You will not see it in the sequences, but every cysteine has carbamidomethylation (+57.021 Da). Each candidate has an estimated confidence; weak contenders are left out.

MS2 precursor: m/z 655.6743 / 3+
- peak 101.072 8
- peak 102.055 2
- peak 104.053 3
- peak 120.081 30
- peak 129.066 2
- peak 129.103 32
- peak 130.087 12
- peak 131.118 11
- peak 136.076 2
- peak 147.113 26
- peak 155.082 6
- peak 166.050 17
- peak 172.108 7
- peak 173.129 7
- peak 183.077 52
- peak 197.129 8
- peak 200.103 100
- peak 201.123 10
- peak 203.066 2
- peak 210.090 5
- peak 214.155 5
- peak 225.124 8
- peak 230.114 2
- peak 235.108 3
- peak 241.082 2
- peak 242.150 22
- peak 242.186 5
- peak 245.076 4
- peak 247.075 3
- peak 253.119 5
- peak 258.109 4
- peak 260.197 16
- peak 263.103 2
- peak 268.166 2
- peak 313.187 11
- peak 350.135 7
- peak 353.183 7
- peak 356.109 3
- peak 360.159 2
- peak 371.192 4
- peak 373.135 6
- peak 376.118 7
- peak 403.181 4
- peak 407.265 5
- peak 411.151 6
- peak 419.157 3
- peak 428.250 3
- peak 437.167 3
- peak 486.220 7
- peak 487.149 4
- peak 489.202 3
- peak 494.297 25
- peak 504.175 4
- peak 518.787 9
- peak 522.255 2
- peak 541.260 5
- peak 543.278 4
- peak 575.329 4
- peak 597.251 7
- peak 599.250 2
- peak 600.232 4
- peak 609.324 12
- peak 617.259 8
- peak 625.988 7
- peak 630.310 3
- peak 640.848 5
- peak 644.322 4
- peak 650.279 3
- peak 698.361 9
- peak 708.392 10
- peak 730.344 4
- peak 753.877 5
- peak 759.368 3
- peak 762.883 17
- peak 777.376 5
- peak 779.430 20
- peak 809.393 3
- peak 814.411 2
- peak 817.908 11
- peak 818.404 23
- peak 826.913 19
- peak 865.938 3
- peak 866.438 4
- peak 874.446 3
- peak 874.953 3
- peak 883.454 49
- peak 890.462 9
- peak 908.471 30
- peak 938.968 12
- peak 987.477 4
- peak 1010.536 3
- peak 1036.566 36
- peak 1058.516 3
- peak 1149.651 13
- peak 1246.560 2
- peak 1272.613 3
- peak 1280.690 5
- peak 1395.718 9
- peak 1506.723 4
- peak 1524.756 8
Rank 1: AQLQEDMIKEAVDSFIK (high, 99%)
Molecular formula: C86H141N21O29S
Precursor error: +4.4 ppm
Cleavages seen: 15 of 16
From protein: Clathrin heavy chain (LOC116303332, A0A6P8IR16)
Precursor neutral mass: 1964.001 Da
Residues the ladder does not order: A1-Q2
Assigned peaks:
  147.11 y1
  260.20 y2
  407.27 y3
  494.30 y4
  609.32 y5
  708.39 y6
  779.43 y7
  908.47 y8
  1036.57 y9
  518.79 y9(2+)
  1149.65 y10
  575.33 y10(2+)
  1280.69 y11
  640.85 y11(2+)
  1395.72 y12
  698.36 y12(2+)
  1524.76 y13
  762.88 y13(2+)
  826.91 y14(2+)
  883.45 y15(2+)
  200.10 b2
  313.19 b3
  129.10 y1-18
  130.09 y1-17
  242.19 y2-18
  890.46 y8-18
  753.88 y13-18(2+)
  817.91 y14-18(2+)
  818.40 y14-17(2+)
  874.45 y15-18(2+)
  938.97 y16-17(2+)
  183.08 b2-17
  172.11 a2
  203.07 int(DS)
  214.16 int(QL-28)
  230.11 int(QE-28)
  235.11 int(SF)
  242.15 int(QL)
  245.08 int(ED)
  247.08 int(DM)
  258.11 int(QE)
  350.14 int(DSF)
  353.18 int(LQE-18)
  360.16 int(DMI)
  371.19 int(LQE)
  373.14 int(QED)
  376.12 int(EDM)
  428.25 int(KEAV)
  486.22 int(LQED)
  489.20 int(EDMI)
  504.18 int(QEDM)
  101.07 immonium Q
  102.06 immonium E
  104.05 immonium M
  120.08 immonium F
  874.95 y15-18(2+) isotope

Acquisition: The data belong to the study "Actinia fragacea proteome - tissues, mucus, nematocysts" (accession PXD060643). Sample from Actinia fragacea. The sample: extract: SDT buffer protein extract, trypsin digest. The proteins underwent trypsin digestion. Instrument = Q Exactive HF; fragmentation = HCD.